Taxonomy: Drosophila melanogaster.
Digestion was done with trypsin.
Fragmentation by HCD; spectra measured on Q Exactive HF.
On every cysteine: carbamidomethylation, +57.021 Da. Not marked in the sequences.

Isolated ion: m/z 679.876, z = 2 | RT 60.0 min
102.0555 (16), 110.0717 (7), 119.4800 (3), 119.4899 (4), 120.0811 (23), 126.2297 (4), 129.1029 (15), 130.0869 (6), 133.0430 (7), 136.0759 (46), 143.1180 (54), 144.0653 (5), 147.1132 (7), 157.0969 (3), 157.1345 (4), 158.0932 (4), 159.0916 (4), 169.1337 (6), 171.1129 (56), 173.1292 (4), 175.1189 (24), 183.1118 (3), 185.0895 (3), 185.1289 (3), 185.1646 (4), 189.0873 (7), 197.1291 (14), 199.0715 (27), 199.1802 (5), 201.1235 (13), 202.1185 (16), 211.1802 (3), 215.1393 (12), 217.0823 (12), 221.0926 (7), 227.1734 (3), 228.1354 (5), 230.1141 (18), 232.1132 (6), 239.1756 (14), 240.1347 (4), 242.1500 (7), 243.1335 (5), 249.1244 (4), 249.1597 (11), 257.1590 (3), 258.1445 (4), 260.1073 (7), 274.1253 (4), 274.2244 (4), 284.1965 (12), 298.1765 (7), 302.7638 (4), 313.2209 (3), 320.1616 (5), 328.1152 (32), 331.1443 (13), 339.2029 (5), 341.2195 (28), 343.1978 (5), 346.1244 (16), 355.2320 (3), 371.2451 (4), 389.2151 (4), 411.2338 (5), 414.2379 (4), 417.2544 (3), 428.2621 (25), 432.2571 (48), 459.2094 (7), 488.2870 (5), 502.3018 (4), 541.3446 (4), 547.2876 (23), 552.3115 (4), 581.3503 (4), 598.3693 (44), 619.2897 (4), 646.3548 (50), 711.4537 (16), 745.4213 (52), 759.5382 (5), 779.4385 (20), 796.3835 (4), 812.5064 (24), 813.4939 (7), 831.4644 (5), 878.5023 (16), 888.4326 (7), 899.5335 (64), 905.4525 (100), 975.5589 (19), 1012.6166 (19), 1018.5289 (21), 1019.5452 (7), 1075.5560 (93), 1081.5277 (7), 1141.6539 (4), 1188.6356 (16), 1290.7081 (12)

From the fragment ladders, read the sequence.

The precursor ion (m/z 679.876, charge 2+) has a neutral mass of 1357.737 Da.

From a start of water plus a proton (19.018), the y ions read from the C-terminal end:
y1 175.1189: +156.1011 = R
y ion 432.2571: +257.1382 = maybe E + K, or R + T; order not shown
y ion 547.2876: +115.0305 = D
y ion 646.3548: +99.0672 = V
y ion 745.4213: +99.0665 = V
y ion 905.4525: +160.0312 = C(+57.02)
y ion 1018.5289: +113.0764 = L/I
y ion 1075.5560: +57.0271 = G
y ion 1188.6356: +113.0796 = L/I
From the last y ion to the whole peptide (MH+): 170.11 = maybe A + V, or G + L/I; order not shown

b fragments, read from the N-terminus, starting with one proton (1.007):
b2 171.1129: +170.1056 = maybe A + V, or G + L/I; order not shown
b3 284.1965: +113.0836 = L/I
b4 341.2195: +57.0230 = G

Together the steps give [170.1056 Da]LGLCVVD[257.1382 Da]R, with each open stretch written as its mass. Mass does not tell L from I, so L stands for either.

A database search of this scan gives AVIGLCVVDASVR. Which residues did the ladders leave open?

Gap 170.1056 -> AV (170.106)
Gap 257.1382 -> ASV (257.138)
Whole peptide: calculated 1357.739 Da, measured 1357.737.

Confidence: firm
Marked peaks:
- y8, 905.4525
- y10, 1075.5560
- b2, 171.1129
- a2, 143.1180
- y7, 745.4213
- y6, 646.3548
- y4, 432.2571
- b4, 341.2195
- y1, 175.1189
- y5, 547.2876
- y9, 1018.5289
- y11, 1188.6356
- int GLC, 331.1443
- b3, 284.1965
- Imm-C(cam), 133.0430
- int CV, 260.1073
- y8-17, 888.4326
- int CV-28, 232.1132
- int ASV-18, 240.1347
- int ASV, 258.1445
- y1-17, 158.0932
- a4, 313.2209
- y2-17, 257.1590